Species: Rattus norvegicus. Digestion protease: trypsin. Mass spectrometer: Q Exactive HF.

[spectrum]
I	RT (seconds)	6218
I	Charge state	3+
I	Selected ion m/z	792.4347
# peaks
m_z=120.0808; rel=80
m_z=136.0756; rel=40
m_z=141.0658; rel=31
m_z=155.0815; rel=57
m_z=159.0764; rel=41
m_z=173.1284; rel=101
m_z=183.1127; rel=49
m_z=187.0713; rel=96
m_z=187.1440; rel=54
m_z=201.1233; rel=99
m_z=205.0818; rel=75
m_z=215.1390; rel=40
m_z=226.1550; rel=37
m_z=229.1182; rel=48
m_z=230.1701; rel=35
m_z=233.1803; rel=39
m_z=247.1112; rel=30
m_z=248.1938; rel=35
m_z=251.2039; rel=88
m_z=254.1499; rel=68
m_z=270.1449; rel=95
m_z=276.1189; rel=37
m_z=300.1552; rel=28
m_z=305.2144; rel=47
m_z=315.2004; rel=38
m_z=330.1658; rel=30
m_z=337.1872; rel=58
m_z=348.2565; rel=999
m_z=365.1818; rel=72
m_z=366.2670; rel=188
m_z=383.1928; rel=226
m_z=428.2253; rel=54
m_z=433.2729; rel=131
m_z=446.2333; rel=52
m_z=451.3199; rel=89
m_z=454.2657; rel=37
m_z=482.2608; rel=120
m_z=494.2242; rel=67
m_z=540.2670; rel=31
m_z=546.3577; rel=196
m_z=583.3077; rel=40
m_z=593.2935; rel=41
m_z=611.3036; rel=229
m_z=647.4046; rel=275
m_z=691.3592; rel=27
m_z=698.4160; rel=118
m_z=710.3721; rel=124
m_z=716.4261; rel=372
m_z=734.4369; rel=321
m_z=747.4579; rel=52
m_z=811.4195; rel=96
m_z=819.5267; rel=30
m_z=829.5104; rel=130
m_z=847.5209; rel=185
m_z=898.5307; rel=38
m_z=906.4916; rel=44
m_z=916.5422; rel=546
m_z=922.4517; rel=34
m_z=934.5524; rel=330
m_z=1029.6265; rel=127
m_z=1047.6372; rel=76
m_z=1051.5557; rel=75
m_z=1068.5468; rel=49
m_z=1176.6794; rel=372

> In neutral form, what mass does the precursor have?
The neutral mass is 2374.282 Da, from (m/z − 1.00728) × 3.

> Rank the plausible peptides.
[TMTpro]-QITSISIEPGVEVEVTIADA [0.99]

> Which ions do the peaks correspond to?
y2 (205.0818); y3 (276.1189); b1 (433.2729); b2 (546.3577); b3 (647.4046); b4 (734.4369); b5 (847.5209); b6 (934.5524); b7 (1047.6372); b8 (1176.6794); y2-H2O (187.0713); b4-H2O (716.4261); b5-H2O (829.5104); b6-H2O (916.5422); b7-H2O (1029.6265); a5 (819.5267); internal-PG (155.0815); internal-SI-CO (173.1284); internal-SI-H2O (183.1127); internal-IT-CO (187.1440); internal-SI (201.1233); internal-IT (215.1390); internal-VE (229.1182); internal-PGV (254.1499); internal-IAD (300.1552); internal-SIE (330.1658); internal-EPGV (383.1928); internal-PGVEV (482.2608); internal-PGVEVE (611.3036); cleaved tag (305.2144)

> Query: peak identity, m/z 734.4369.
The ion at m/z 734.4369 is b4, corresponding to the first 4 residues (QITS), charge 1+.

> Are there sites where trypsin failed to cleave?
No.